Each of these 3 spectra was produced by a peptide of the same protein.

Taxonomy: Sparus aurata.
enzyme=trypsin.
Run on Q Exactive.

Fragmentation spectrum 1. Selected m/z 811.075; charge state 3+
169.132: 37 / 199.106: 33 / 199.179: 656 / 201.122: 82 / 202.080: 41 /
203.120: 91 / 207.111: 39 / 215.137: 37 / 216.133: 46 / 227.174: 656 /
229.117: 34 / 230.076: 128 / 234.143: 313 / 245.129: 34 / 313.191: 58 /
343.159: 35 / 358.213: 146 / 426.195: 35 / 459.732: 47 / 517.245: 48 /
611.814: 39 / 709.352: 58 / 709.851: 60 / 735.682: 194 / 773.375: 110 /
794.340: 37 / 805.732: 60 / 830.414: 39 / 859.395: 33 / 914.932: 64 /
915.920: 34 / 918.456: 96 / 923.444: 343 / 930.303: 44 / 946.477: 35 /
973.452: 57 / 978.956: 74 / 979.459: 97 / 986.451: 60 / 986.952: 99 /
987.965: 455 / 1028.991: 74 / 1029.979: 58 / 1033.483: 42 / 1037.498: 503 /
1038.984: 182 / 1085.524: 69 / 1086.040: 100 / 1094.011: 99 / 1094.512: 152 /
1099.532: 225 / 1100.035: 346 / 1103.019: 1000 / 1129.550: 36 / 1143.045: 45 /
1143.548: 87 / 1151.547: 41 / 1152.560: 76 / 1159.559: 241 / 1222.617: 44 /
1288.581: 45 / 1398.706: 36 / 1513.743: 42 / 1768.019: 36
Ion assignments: {"234.143": "y2 +SK", "918.456": "y8", "459.732": "y8(2+)", "1033.483": "y9 +D", "517.245": "y9(2+)", "709.352": "y12(2+) +RVE", "830.414": "y14(2+) +LE", "923.444": "y16(2+) +GE", "987.965": "y17(2+) +E", "1037.498": "y18(2+) +V", "1103.019": "y19(2+) +M", "735.682": "y19(3+)", "1159.559": "y20(2+) +L", "773.375": "y20(3+)", "227.174": "b2 +LL", "358.213": "b3 +M", "1513.743": "b13", "1099.532": "b19(2+)", "1143.045": "b20(2+) +S", "216.133": "y2-H2O", "914.932": "y16-NH3(2+)", "978.956": "y17-H2O(2+)", "979.459": "y17-NH3(2+)", "1028.991": "y18-NH3(2+)", "1094.011": "y19-H2O(2+)", "1094.512": "y19-NH3(2+)", "199.179": "a2", "201.122": "int. VE-CO", "229.117": "int. VE", "245.129": "int. LM", "709.851": "y12(2+) M+1", "1100.035": "b19(2+) M+1", "1143.548": "b20(2+) M+1"}
Match: LLMVEGELERVEDRAEQAESK
Match confidence: confident, 99%

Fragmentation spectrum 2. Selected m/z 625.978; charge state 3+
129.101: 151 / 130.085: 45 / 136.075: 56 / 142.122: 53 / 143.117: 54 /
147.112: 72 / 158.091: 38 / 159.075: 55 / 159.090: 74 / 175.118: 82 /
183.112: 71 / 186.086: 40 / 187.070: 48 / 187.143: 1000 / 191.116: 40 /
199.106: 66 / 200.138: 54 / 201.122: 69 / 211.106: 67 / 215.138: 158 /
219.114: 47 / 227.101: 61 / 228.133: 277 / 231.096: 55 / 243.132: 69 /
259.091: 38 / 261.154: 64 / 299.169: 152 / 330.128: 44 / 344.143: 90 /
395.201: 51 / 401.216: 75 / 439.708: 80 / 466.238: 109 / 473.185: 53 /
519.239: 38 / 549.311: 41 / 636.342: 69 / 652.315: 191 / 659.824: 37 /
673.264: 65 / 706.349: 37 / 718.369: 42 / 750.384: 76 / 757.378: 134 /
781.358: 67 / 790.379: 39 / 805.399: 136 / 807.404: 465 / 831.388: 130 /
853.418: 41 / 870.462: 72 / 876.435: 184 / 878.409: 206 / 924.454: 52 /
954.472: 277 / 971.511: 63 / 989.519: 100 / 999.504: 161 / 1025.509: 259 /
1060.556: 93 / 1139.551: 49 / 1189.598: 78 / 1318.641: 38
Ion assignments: {"147.112": "y1 +K", "261.154": "y2 +N", "519.239": "y4 +EE", "718.369": "y6 +AK", "805.399": "y7 +S", "876.435": "y8 +A", "989.519": "y9 +L", "1060.556": "y10 +A", "1189.598": "y11 +E", "1318.641": "y12 +E", "659.824": "y12(2+)", "831.388": "y15(2+) +DDL", "215.138": "b2 +TI", "129.101": "y1-H2O", "130.085": "y1-NH3", "971.511": "y9-H2O", "187.143": "a2", "330.128": "int. EEA", "344.143": "int. IDD", "473.185": "int. DDLE"}
Match: TIDDLEEALASAKEENK
Match confidence: confident, 99%
Likely also present: LNAFGNSFLNR (2+), giving y1 175.118, b2 228.133, b3 299.169, y4 549.311, y5 636.342, y6 750.384, y7 807.404, y8 954.472, y9 1025.509, y10 1139.551

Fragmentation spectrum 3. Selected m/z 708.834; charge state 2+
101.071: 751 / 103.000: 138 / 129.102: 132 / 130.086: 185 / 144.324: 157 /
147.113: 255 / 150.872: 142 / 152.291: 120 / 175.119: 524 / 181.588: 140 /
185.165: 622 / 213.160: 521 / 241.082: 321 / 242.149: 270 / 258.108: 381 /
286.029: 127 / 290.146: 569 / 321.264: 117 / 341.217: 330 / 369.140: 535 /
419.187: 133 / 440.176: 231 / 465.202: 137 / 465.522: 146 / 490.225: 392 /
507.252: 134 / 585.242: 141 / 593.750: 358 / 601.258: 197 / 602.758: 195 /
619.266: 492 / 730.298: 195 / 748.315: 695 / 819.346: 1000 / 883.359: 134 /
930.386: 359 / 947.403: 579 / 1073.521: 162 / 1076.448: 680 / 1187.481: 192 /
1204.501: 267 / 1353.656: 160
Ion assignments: {"175.119": "y1 +R", "290.146": "y2 +D", "419.187": "y3 +E", "490.225": "y4 +A", "619.266": "y5 +E", "748.315": "y6 +E", "819.346": "y7 +A", "947.403": "y8 +Q", "1076.448": "y9 +E", "1204.501": "y10 +Q", "602.758": "y10(2+)", "213.160": "b2 +VL", "341.217": "b3 +Q", "601.258": "y5-H2O", "730.298": "y6-H2O", "930.386": "y8-NH3", "465.202": "y8-H2O(2+)", "1187.481": "y10-NH3", "593.750": "y10-H2O(2+)", "185.165": "a2", "242.149": "int. LQ", "258.108": "int. QE", "101.071": "imm. Q"}
Match: VLQEQAEEAEDR
Match confidence: confident, 99%

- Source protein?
  Tropomyosin alpha-3 chain-like (LOC115581997, A0A671UX99).

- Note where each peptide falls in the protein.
  VLQEQAEEAEDR (17-28), LLMVEGELERVEDRAEQAESK (134-154), TIDDLEEALASAKEENK (217-233).

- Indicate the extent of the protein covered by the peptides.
  The sequence coverage is 50 of 249 residues, equal to 20%.